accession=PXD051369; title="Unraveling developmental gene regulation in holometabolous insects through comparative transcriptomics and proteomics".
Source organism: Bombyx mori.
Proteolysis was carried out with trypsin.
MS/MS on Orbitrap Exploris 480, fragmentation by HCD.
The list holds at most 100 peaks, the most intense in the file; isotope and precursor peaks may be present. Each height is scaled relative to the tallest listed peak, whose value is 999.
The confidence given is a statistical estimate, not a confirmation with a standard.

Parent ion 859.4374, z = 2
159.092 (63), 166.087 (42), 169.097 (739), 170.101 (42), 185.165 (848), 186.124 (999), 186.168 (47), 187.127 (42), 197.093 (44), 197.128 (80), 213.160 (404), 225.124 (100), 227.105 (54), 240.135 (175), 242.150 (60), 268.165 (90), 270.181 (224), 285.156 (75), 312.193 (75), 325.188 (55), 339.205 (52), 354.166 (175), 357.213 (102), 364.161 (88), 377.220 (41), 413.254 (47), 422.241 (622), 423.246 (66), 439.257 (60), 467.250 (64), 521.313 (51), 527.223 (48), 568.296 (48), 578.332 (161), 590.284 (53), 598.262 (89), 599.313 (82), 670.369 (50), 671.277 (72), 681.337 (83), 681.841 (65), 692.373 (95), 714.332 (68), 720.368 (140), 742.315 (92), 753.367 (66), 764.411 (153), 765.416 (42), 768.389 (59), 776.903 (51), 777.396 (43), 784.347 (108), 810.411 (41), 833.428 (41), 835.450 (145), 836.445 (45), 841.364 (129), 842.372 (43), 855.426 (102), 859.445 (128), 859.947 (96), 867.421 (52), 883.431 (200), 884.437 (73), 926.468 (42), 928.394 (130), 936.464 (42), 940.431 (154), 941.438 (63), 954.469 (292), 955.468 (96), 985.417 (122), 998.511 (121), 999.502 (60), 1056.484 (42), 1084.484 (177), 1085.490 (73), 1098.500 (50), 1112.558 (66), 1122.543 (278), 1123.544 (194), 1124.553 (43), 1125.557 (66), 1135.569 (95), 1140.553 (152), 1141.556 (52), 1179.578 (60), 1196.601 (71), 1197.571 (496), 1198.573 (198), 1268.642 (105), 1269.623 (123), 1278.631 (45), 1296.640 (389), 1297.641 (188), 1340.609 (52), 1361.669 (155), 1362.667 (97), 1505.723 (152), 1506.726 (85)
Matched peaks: 166.087 = y1 +F, 422.241 = y3 +K(cam)A, 521.313 = y4 +V, 578.332 = y5 +G, 764.411 = y6 +W, 835.450 = y7 +A, 998.511 = y8 +Y, 1135.569 = y9 +H, 1361.669 = y11 +PE, 681.337 = y11 2+, 1505.723 = y13 +GS, 753.367 = y13 2+, 213.160 = b2 +VI, 270.181 = b3 +G, 357.213 = b4 +S, 720.368 = b7 +PEH, 883.431 = b8 +Y, 954.469 = b9 +A, 1140.553 = b10 +W, 1197.571 = b11 +G, 1296.640 = b12 +V, 776.903 = b14 2+ +K(cam)A, 339.205 = b4-H2O, 936.464 = b9-H2O, 1122.543 = b10-H2O, 590.284 = b11-H2O 2+, 1278.631 = b12-H2O, 768.389 = b14-NH3 2+, 185.165 = a2, 692.373 = a7, 1112.558 = a10, 1268.642 = a12, 859.445 = precursor 2+, 227.105 = PE internal, 364.161 = PEH internal, 413.254 = GVK(cam)A internal, 527.223 = PEHY internal, 598.262 = PEHYA internal, 784.347 = PEHYAW internal, 159.092 = Imm-W, 186.168 = a2 isotope, 423.246 = y3 isotope, 681.841 = y11 2+ isotope, 765.416 = y6 isotope, 859.947 = precursor 2+ isotope, 884.437 = b8 isotope, 955.468 = b9 isotope, 1123.544 = b10-H2O isotope, 1124.553 = b10-H2O 2nd isotope, 1141.556 = b10 isotope, 1198.573 = b11 isotope, 1297.641 = b12 isotope, 1362.667 = y11 isotope, 1506.726 = y13 isotope
Matches:
- VIGSPEHYAWGVK(cam)AF (very likely)
Calculated monoisotopic mass: 1716.8624 Da
Precursor mass error: -1.2 ppm
Bond coverage: 11 of 14